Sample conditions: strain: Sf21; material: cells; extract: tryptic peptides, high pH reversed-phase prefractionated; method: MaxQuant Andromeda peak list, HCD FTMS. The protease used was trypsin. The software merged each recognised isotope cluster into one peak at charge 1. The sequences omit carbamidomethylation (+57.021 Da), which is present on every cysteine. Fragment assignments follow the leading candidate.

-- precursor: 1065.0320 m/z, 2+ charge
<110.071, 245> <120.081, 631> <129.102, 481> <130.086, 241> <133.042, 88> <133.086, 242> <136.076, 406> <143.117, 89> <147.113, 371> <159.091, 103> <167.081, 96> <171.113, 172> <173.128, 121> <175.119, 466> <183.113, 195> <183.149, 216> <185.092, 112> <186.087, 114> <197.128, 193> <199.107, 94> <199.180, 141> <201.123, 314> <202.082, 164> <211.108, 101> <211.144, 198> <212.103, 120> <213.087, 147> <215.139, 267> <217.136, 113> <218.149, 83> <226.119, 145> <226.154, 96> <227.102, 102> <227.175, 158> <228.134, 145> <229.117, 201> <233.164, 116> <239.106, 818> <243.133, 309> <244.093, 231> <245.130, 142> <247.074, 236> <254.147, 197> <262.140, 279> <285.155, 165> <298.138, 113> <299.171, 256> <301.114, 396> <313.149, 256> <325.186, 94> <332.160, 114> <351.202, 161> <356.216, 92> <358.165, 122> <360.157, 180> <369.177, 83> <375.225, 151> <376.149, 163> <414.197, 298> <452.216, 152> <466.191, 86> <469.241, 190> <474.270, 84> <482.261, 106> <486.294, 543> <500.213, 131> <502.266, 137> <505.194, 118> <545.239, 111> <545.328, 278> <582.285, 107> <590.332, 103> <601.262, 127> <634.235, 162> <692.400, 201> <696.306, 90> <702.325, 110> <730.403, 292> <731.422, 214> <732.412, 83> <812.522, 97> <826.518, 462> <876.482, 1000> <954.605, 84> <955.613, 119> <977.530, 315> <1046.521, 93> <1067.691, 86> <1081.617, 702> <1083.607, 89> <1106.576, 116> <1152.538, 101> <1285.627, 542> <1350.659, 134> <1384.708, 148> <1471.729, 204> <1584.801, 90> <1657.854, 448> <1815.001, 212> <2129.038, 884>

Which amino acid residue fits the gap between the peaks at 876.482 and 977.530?
gap=101.048; residue=threonine (T); residue mass=101.048

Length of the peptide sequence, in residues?
Number of residues: 19.

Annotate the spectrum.
147.11: y1 +K | 262.14: y2 +D | 375.23: y3 +L | 545.33: y5 +GL | 692.40: y6 +F | 876.48: y8 +PS | 977.53: y9 +T | 1106.58: y10 +E | 171.11: b2 +LG | 299.17: b3 +Q | 414.20: b4 +D | 1152.54: b10 | 129.10: y1-H2O | 130.09: y1-NH3 | 143.12: a2 | 2129.04: p | 301.11: internal GQD | 332.16: internal PSF | 376.15: internal DM(ox)L | 502.27: internal PSFGL | 120.08: imm(F) | 136.08: imm(Y)

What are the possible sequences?
LGQDM(ox)LSVYETPSFGLLDK [near certain, 98%]